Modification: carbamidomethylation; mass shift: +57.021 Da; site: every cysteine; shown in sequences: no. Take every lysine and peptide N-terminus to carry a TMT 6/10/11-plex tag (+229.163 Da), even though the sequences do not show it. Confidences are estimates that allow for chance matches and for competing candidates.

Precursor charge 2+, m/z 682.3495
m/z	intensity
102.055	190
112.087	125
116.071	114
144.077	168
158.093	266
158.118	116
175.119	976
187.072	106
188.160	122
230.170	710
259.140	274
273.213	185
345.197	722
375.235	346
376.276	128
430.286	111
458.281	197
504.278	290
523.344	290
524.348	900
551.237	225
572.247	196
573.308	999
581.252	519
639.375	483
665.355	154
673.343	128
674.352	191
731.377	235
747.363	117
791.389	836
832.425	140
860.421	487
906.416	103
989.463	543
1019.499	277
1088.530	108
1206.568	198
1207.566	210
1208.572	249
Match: DLDTGEEVTR
Reliability: very high
Theoretical neutral mass: 1362.6830 Da | Precursor error: +1.1 ppm | Intensity explained: 66% | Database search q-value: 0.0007 | Protein's organism: Mus musculus | Precursor neutral mass: 1362.684 Da | Residues whose order the peaks leave open: none
Peak labels: Imm-E = 102.055 | Imm-R-17 = 112.087 | y(1)-17 = 158.093 | y(1) = 175.119 | internal GE = 187.072 | intact tag = 230.170 | y(2)-17 = 259.140 | b(1) = 345.197 | y(3) = 375.235 | a(2) = 430.286 | b(2) = 458.281 | y(4) = 504.278 | b(3) = 573.308 | prec-18^2 = 673.343 | b(4) = 674.352 | b(5) = 731.377 | y(7) = 791.389 | a(6) = 832.425 | b(6) = 860.421 | y(8) = 906.416 | b(7) = 989.463 | y(9) = 1019.499 | b(8) = 1088.530

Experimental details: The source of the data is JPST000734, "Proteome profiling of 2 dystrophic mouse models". The analysed material came from Mus musculus. Conditions of this sample: strain: C57BL/6 background; material: tibialis anterior muscle; health: mixed: healthy and Duchenne muscular dystrophy models; multiplexed genotypes: wild type, mdx, mdx52 (3 mice each); fraction: IEF fraction 07. Proteins were cut into peptides with trypsin. Recorded with HCD fragmentation (instrument: Q Exactive).